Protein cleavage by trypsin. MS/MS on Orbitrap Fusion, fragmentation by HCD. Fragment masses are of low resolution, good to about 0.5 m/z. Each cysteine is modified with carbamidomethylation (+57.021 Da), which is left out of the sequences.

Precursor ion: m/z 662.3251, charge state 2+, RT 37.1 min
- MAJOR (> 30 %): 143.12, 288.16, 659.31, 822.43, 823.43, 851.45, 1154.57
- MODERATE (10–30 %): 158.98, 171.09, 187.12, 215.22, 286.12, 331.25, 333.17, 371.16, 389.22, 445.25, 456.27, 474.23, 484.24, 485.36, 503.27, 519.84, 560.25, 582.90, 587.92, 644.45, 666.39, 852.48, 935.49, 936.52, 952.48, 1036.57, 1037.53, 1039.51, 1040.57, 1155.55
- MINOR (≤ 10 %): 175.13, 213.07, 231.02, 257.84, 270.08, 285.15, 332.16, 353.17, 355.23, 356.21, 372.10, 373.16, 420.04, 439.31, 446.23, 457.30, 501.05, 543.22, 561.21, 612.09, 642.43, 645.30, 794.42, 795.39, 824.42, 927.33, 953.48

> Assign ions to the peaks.
158.98 (b(2)), 270.08 (b(3)-H2O), 288.16 (b(3)), 331.25 (y(3)), 371.16 (b(4)-H2O), 372.10 (b(4)-H2O isotope), 389.22 (b(4)), 445.25 (y(4)), 446.23 (y(4) isotope), 474.23 (a(5)), 484.24 (b(5)-H2O), 543.22 (y(5)-NH3), 560.25 (y(5)), 561.21 (y(5) isotope), 612.09 (y(11)++), 659.31 (y(6)), 822.43 (y(7)), 823.43 (y(7) isotope), 851.45 (a(8)), 935.49 (y(8)), 936.52 (y(8) isotope), 1036.57 (y(9))

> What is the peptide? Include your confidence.
* TGETIYVDNPSK, probability 99%

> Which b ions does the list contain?
b2, b3 and b4.

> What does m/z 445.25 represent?
The signal at m/z 445.25 corresponds to y(4), namely the last 4 residues (NPSK), charge 1+.

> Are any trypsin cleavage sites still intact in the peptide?
Zero.

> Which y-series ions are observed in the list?
y3, y4, y5, y6, y7, y8, y9 and y11.